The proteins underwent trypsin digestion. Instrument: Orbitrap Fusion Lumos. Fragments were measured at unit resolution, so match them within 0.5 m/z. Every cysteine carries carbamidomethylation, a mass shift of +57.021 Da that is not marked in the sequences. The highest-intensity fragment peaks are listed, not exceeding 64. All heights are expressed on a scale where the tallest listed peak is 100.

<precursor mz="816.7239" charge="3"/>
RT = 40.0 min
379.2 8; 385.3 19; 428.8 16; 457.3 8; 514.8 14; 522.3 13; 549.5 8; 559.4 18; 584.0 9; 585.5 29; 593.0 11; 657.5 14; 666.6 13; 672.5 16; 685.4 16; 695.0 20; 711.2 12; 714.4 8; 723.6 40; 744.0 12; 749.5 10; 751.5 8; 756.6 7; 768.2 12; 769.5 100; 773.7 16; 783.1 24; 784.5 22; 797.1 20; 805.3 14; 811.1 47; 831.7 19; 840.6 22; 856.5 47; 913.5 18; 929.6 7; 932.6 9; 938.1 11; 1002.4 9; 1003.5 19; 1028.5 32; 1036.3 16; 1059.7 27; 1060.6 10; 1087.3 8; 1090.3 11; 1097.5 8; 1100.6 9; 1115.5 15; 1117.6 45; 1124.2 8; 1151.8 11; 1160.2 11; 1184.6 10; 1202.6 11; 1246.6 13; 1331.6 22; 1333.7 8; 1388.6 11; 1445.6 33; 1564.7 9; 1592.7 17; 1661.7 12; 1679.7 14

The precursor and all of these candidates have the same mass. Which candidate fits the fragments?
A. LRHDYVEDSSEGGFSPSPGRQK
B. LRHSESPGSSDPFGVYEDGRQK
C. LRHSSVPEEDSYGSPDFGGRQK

A, that is, LRHDYVEDSSEGGFSPSPGRQK.

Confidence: 98%
Peak identities: 379.2 = a3; 385.3 = y7++; 428.8 = y8++; 457.3 = b7++; 514.8 = b8++; 522.3 = b4; 559.4 = y11++; 585.5 = y5; 593.0 = b16+++ or b10-H2O++; 657.5 = b11-H2O++; 666.6 = b11++; 672.5 = y6; 685.4 = b5; 695.0 = b12++; 711.2 = y14++; 714.4 = b13-H2O++; 723.6 = b13++; 751.5 = y7-H2O; 756.6 = a6; 768.2 = b21+++ or y15++; 769.5 = y7; 784.5 = b6; 797.1 = b14++; 811.1 = prec-H2O+++; 840.6 = b15++; 856.5 = y8; 913.5 = b7; 932.6 = b17++; 1003.5 = y9; 1028.5 = b8; 1060.6 = y10; 1090.3 = y20++; 1097.5 = b9-H2O; 1100.6 = y11-NH3; 1115.5 = b9; 1117.6 = y11; 1151.8 = b21++; 1184.6 = b10-H2O; 1202.6 = b10; 1246.6 = y12; 1331.6 = b11; 1333.7 = y13; 1388.6 = b12; 1445.6 = b13; 1592.7 = b14; 1679.7 = b15